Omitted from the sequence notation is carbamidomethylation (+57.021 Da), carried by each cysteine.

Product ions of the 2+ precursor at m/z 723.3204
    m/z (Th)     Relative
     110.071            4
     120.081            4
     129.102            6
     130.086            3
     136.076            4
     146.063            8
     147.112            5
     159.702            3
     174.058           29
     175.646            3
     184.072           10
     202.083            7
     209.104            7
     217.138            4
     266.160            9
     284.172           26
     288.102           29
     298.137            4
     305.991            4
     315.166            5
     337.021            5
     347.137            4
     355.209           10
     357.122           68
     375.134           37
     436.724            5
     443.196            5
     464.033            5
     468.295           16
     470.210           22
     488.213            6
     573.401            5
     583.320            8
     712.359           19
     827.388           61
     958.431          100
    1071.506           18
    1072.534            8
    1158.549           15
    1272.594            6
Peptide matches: {"(+42.01)-MNSLMDEDIAHK": "99%"}
Modified residues: acetylation on the N-terminus
Molecular formula: C59H96N16O22S2
Calculated mass: 1444.6327 Da
Precursor mass error: -4.4 ppm
Intensity explained: 90%
Cleavages seen: 11 of 11
Species: Homo sapiens
Fragment ions:
immonium H: 110.071
y(1)-H2O+: 129.102
y(1)-NH3+: 130.086
a(1)+: 146.063
y(1)+: 147.112
b(1)+: 174.058
int NS-H2O: 184.072
int NS: 202.083
int AH: 209.104
y(2)-H2O+: 266.160
y(2)+: 284.172
b(2)+: 288.102
int NSL: 315.166
a(3)+: 347.137
y(3)+: 355.209
b(3)-H2O+: 357.122
b(3)+: 375.134
y(4)+: 468.295
b(4)-H2O+: 470.210
b(4)+: 488.213
y(5)+: 583.320
y(6)+: 712.359
y(7)+: 827.388
y(8)+: 958.431
y(9)+: 1071.506
y(10)+: 1158.549
y(11)+: 1272.594

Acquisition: Sample: Homo sapiens. Proteins were proteolysed with trypsin. The fragmentation method was HCD.